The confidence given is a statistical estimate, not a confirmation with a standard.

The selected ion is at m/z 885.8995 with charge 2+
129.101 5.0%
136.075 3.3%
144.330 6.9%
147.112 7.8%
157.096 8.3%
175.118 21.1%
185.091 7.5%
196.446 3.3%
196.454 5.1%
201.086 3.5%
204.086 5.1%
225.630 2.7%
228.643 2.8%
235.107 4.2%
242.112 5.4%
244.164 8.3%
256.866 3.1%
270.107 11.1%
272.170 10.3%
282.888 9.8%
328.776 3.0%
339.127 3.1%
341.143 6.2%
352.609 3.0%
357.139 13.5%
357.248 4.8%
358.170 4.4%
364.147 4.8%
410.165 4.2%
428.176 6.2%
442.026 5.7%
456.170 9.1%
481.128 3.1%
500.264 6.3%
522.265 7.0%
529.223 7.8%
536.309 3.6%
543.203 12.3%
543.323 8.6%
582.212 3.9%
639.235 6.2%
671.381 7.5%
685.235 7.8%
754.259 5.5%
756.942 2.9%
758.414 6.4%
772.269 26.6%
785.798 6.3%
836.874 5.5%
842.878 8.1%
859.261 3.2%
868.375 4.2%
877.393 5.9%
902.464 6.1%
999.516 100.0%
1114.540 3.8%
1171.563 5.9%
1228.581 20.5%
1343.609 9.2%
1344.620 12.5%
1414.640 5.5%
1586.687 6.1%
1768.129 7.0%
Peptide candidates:
1) SPGDADGGDPGSSQGTLPR (high, 99%)
Molecular formula: C70H111N23O31
Theoretical neutral mass: 1769.7816 Da
Intensity explained: 68%
Bond coverage: 14 of 18
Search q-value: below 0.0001
Protein: Uncharacterized LOC115591284 (LOC115591284, A0A671UTC1)
Protein positions: 1304-1322
Taxon: Sparus aurata
Precursor neutral mass: 1769.784 Da
Stretches of unproven order: S1-P2, G11-S12, G15-L17
Fragment assignments: 175.118 (y1); 272.170 (y2); 543.323 (y5); 671.381 (y6); 758.414 (y7); 902.464 (y9); 999.516 (y10); 500.264 (y10(2+)); 1114.540 (y11); 1171.563 (y12); 1228.581 (y13); 1343.609 (y14); 1414.640 (y15); 1586.687 (y17); 185.091 (b2); 242.112 (b3); 357.139 (b4); 428.176 (b5); 543.203 (b6); 772.269 (b9); 339.127 (b4-H2O); 410.165 (b5-H2O); 582.212 (b7-H2O); 639.235 (b8-H2O); 754.259 (b9-H2O); 157.096 (a2); 270.107 (internal PGD); 341.143 (internal PGDA); 456.170 (internal PGDAD); 1344.620 (y14 isotope)

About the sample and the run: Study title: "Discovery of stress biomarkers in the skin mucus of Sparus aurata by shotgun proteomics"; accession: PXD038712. Sample origin: Sparus aurata. Conditions of this sample: material: skin mucus; treatment: repeated net-handling. Proteolysis was carried out with trypsin. Note that the instrument was Q Exactive.